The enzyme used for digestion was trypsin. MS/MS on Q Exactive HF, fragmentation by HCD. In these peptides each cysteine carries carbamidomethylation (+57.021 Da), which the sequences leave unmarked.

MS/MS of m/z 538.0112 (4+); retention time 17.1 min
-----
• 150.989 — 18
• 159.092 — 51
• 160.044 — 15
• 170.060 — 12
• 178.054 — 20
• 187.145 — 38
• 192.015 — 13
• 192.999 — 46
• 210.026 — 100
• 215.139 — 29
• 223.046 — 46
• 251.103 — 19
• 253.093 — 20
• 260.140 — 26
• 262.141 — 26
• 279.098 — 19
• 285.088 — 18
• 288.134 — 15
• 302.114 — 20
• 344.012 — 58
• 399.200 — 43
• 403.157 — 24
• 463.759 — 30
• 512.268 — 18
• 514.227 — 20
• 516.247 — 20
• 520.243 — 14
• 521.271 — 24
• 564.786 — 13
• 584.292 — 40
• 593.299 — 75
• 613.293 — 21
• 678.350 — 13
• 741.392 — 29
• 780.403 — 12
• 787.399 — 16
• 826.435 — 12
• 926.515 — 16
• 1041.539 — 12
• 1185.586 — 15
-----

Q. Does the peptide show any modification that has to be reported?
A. Yes, it carries deamidation on N11.

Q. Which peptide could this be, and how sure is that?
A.
#1 ITWDYDGIGSN(deam)GKKVDHDK (99%)

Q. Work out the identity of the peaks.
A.
m/z 262.141: y(2)
m/z 399.200: y(3)
m/z 514.227: y(4)
m/z 613.293: y(5)
m/z 741.392: y(6)
m/z 926.515: y(8)
m/z 463.759: y(8)^2
m/z 1041.539: y(9)
m/z 521.271: y(9)^2
m/z 564.786: y(10)^2
m/z 1185.586: y(11)
m/z 593.299: y(11)^2
m/z 678.350: y(13)^2
m/z 215.139: b(2)
m/z 516.247: b(4)
m/z 512.268: y(9)-H2O^2
m/z 187.145: a(2)
m/z 251.103: int DY-CO
m/z 253.093: int DH
m/z 260.140: int TW-CO
m/z 279.098: int DY
m/z 288.134: int TW
m/z 302.114: int WD
m/z 159.092: W immonium

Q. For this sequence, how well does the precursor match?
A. The m/z should be 538.0104 in theory, so the error is +1.5 ppm.

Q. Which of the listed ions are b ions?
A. b2 and b4.

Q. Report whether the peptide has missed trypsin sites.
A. 2 left uncut: after K13 and K14.